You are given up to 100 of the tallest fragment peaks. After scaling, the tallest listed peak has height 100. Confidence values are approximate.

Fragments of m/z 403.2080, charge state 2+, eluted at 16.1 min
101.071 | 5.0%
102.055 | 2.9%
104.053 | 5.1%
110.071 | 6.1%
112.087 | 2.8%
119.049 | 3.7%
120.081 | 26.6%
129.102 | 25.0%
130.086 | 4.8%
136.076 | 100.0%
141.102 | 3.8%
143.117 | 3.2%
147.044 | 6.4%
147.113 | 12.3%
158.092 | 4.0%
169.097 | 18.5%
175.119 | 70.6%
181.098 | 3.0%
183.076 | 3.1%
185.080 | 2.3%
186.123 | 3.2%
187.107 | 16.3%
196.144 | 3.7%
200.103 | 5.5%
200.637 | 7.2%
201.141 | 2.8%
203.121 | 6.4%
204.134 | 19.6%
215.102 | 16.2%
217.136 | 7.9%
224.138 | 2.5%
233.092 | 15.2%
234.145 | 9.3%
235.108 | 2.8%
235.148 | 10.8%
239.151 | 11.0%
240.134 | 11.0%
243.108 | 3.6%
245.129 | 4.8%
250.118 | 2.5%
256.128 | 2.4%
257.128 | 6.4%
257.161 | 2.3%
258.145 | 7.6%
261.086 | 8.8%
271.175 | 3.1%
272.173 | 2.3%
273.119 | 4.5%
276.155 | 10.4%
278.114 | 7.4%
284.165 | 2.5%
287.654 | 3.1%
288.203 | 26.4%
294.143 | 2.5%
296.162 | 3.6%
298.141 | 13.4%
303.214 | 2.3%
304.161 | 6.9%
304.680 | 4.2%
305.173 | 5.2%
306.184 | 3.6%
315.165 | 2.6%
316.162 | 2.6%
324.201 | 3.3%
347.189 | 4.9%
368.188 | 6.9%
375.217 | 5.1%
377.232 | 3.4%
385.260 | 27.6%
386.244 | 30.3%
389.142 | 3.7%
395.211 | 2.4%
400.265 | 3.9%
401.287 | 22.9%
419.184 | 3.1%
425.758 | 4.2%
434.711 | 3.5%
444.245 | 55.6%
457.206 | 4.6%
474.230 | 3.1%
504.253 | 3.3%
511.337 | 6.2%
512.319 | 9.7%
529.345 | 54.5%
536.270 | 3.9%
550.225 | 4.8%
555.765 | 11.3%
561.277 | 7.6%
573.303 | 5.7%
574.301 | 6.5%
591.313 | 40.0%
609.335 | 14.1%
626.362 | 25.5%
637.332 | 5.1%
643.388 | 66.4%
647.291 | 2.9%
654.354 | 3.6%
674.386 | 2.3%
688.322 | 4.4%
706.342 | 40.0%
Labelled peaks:
- 102.055: imm E
- 120.081: imm F
- 129.102: y1-18
- 130.086: y1-17
- 147.113: y1
- 187.107: a2
- 215.102: b2
- 258.145: y2-18
- 276.155: y2
- 296.162: y5^2
- 298.141: int. PAE
- 347.189: y3
- 444.245: y4
- 573.303: y5-18
- 591.313: y5
- 688.322: y6-18
- 706.342: y6
ID: VDFPAEK
Confidence: 0.99
Could also be: n/a
Precursor mass error: -0.4 ppm | Explained intensity: 26% | Bonds covered: 6 of 6 | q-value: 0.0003 | Protein match: RNA methyltransferase, TrmA family (Amuc_0850, B2UQE8) | Position in protein: 324-330 | Organism: Akkermansia muciniphila | Observed mass: 804.401 Da

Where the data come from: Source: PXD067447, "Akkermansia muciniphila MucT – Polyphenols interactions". Source organism: Akkermansia muciniphila ATCC BAA-835. Sample conditions: strain: MucT (ATCC BAA-835); material: cells; medium: basal medium; treatment: vehicle control; time: 12 h. Cleavage enzyme: trypsin. Acquisition details: instrument Orbitrap Exploris 480, fragmentation HCD.